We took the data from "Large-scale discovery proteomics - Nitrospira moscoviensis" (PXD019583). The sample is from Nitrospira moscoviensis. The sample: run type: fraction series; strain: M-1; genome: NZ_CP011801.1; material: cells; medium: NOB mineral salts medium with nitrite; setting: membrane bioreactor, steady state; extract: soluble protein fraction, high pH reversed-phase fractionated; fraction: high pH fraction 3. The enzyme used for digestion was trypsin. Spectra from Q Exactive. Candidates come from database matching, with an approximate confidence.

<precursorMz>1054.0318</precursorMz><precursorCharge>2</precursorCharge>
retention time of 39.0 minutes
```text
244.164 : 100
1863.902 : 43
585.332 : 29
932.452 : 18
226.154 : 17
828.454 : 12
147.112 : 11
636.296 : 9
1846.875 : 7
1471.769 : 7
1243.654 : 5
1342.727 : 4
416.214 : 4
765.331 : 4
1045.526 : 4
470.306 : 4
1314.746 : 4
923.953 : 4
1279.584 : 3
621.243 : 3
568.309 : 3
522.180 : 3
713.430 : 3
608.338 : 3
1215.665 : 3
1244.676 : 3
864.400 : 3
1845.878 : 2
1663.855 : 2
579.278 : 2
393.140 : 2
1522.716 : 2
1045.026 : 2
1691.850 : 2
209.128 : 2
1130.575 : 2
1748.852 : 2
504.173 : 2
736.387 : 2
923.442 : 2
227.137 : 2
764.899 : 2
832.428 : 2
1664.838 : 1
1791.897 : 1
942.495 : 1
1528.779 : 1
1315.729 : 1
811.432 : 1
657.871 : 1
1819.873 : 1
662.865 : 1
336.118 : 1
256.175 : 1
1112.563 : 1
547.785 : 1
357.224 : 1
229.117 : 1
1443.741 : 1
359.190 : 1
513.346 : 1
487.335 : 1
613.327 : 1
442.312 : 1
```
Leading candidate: RVTIDKDNSTIVEGYGDPK
How sure: 99%
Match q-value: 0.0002 | Protein: Chaperonin GroEL (groEL, A0A0K2G9S5) | Position in protein: 321-339 | Observed mass: 2106.049 Da | Order not fixed by the main ion series: R1-V2, S9-T10
Peaks accounted for:
244.164  y2
1863.902  b17
585.332  b5
932.452  b17²⁺
226.154  y2-H2O
828.454  b7
147.112  y1
636.296  y6
1846.875  b17-NH3
1471.769  b13
1243.654  b11
1342.727  b12
416.214  y4
765.331  y7
1045.526  precursor-NH3²⁺
470.306  b4
568.309  b5-NH3
713.430  b6
1215.665  a11
864.400  y8
1845.878  b17-H2O
1663.855  a15
579.278  y5
393.140  int. GYGD
1522.716  y14
1045.026  precursor-H2O²⁺
1691.850  b15
1130.575  b10
736.387  b13²⁺
923.442  b17-H2O²⁺
227.137  y2-NH3
764.899  b14²⁺
942.495  b8
1528.779  b14
811.432  b7-NH3
662.865  b12-H2O²⁺
336.118  int. YGD
256.175  b2
1112.563  b10-H2O
357.224  b3
229.117  int. ID
359.190  y3
613.327  b11-H2O²⁺
442.312  a4